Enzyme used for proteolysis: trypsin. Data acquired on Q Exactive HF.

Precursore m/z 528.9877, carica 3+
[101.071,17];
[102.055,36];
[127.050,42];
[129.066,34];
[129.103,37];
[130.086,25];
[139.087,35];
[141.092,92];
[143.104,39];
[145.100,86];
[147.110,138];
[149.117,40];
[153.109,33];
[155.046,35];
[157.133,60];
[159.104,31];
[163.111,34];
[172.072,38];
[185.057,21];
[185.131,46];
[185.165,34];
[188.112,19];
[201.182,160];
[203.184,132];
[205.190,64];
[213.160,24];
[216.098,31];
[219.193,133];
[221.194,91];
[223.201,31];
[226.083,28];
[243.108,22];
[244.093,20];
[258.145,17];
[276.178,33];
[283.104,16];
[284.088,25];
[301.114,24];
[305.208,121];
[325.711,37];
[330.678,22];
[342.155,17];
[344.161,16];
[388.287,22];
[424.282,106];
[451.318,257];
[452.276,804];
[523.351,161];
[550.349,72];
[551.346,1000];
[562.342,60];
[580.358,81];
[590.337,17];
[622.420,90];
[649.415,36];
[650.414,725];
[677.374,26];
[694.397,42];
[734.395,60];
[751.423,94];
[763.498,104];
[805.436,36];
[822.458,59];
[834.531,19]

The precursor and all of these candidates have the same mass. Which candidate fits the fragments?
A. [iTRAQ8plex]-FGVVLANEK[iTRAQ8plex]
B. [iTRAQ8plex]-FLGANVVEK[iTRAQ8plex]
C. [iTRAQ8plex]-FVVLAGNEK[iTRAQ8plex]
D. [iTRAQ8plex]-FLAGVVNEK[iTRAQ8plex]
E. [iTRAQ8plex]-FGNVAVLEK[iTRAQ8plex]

C; [iTRAQ8plex]-FVVLAGNEK[iTRAQ8plex].

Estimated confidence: 99%
Ions assigned: 101.071 is int(AG-CO) | 102.055 is imm(E) | 129.066 is int(AG) | 172.072 is int(GN) | 185.165 is int(VL-CO) | 213.160 is int(VL) | 216.098 is int(NE-CO) | 226.083 is int(NE-H2O) | 243.108 is int(AGN) | 244.093 is int(NE) | 283.104 is int(GNE-H2O) | 301.114 is int(GNE) | 305.208 is cleaved tag | 424.282 is a1 | 451.318 is y1 | 452.276 is b1 | 523.351 is a2 | 551.346 is b2 | 562.342 is y2-H2O | 580.358 is y2 | 622.420 is a3 | 650.414 is b3 | 677.374 is y3-NH3 | 694.397 is y3 | 734.395 is y4-NH3 | 751.423 is y4 | 763.498 is b4 | 805.436 is y5-NH3 | 822.458 is y5 | 834.531 is b5